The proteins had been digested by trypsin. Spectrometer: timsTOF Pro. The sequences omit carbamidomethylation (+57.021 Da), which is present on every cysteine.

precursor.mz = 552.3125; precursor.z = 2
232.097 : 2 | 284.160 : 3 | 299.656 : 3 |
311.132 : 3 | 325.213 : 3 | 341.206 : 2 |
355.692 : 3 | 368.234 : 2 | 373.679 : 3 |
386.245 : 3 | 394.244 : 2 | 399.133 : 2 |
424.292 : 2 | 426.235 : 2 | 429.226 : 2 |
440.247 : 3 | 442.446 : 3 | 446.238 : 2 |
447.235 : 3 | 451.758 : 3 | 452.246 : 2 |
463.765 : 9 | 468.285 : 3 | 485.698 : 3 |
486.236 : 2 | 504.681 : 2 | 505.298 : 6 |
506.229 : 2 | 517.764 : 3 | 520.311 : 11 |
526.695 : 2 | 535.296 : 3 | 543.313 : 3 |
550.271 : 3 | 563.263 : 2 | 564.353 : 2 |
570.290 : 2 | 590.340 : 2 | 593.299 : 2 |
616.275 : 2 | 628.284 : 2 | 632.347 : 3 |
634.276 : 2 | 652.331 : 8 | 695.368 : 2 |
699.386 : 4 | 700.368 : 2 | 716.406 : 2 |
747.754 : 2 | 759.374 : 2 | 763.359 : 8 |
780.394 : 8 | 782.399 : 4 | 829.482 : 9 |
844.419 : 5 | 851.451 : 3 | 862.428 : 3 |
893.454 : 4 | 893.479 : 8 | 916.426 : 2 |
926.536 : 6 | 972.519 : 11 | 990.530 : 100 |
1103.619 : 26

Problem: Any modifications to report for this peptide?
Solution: Yep: oxidation on M5.

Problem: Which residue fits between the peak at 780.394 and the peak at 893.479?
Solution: Here the gap is 113.085, a match for leucine or isoleucine (L/I) with its residue mass of 113.084.

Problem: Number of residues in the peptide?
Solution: Residue count: 10.

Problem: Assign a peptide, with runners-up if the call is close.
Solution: IPLQM[+15.9949]GTLSK
ID confidence: secure, 99%

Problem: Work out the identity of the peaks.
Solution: 447.235 y(8)++; 486.236 int PLQM[+15.9949]; 505.298 y(5)+; 520.311 prec-CH4SO++; 543.313 prec-H2O++; 652.331 y(6)+; 763.359 y(7)-NH3+; 780.394 y(7)+; 829.482 y(8)-CH4SO+; 893.479 y(8)+; 926.536 y(9)-CH4SO+; 972.519 y(9)-H2O+; 990.530 y(9)+; 1103.619 prec+

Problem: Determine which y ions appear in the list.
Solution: y5, y6, y7, y8 and y9.

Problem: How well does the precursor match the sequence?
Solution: Calculation gives m/z 552.3101, hence an error of +4.4 ppm.

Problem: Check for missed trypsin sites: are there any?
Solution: Missed cleavages: none.